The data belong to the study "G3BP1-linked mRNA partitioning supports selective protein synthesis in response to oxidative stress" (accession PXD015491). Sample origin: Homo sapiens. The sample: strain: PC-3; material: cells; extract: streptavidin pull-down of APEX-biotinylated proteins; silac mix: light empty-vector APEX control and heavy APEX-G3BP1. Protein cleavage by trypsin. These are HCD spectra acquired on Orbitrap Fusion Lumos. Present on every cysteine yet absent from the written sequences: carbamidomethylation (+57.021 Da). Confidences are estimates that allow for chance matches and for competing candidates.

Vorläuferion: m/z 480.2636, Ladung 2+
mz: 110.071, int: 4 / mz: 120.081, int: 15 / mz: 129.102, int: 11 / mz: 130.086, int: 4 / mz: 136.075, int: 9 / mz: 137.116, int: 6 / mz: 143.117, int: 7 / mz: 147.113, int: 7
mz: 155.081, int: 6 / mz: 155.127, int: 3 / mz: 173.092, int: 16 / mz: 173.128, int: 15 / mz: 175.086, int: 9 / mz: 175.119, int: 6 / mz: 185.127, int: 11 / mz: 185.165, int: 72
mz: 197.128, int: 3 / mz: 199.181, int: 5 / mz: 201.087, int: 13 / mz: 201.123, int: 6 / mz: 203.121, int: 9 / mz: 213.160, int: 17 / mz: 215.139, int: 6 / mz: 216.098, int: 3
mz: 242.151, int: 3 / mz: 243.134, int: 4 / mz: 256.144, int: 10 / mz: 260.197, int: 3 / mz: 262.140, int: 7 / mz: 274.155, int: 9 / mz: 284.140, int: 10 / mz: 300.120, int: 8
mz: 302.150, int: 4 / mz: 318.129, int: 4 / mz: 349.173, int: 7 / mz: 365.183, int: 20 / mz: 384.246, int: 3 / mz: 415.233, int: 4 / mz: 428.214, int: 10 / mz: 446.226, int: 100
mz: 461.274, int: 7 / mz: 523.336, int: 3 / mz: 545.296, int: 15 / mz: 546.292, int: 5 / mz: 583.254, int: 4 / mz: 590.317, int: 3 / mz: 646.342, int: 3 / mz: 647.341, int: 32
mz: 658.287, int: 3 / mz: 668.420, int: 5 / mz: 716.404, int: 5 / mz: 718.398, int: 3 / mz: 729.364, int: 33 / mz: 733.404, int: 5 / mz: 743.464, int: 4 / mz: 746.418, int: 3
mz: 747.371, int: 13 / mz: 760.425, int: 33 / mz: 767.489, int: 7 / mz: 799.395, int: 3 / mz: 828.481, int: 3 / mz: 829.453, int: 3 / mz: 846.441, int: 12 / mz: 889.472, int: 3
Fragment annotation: y4 = 446.226, a2 = 185.165, y6-H2O = 729.364, y6-H2O^2 = 365.183, b2 = 213.160, y5 = 545.296, y6 = 747.371, y7 = 846.441, y1-H2O = 129.102, y4-H2O = 428.214, internal VW(+15.99)-CO = 274.155, internal PSD = 300.120, y1 = 147.113, y2 = 262.140, y3 = 349.173, internal VW(+15.99) = 302.150, b3 = 415.233, y1-NH3 = 130.086, internal VP = 197.128
First choice: LVW(+15.99)VPSDK, probability 90%
Chemical formula: C45H70N10O13; Intensity explained: 53%; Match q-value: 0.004; Measured neutral mass: 958.513 Da; Order taken from the database: none